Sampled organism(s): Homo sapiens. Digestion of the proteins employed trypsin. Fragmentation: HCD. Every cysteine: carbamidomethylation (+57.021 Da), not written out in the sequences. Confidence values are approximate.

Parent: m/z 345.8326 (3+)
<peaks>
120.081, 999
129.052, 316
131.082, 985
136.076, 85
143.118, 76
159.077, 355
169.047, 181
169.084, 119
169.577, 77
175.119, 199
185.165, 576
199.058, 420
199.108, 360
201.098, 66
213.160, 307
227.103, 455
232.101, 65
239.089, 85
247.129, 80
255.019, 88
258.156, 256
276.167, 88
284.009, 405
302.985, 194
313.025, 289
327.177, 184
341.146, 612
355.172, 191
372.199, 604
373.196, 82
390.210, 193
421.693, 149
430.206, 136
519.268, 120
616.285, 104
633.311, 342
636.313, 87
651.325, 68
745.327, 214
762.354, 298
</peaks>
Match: SAPENFNTR
Estimated probability: 99%
Close rivals: none in contention
PTMs: none
Error: -2.1 ppm
Source protein: Glypican-6 (GPC6, Q9Y625)
Position in protein: 355-363
Species: Homo sapiens
Precursor neutral mass: 1034.476 Da
Stretches of unproven order: S1-A2, P3-E4, N5-F6
Peak labels:
  120.081 imm(F)
  131.082 a2
  159.077 b2
  175.119 y1
  199.108 internal-PE-CO
  227.103 internal-PE
  258.156 y2-H2O
  276.167 y2
  341.146 internal-PEN
  372.199 y3-H2O
  390.210 y3
  430.206 y7-H2O^2+
  519.268 y4-H2O
  633.311 y5-H2O
  651.325 y5
  762.354 y6-H2O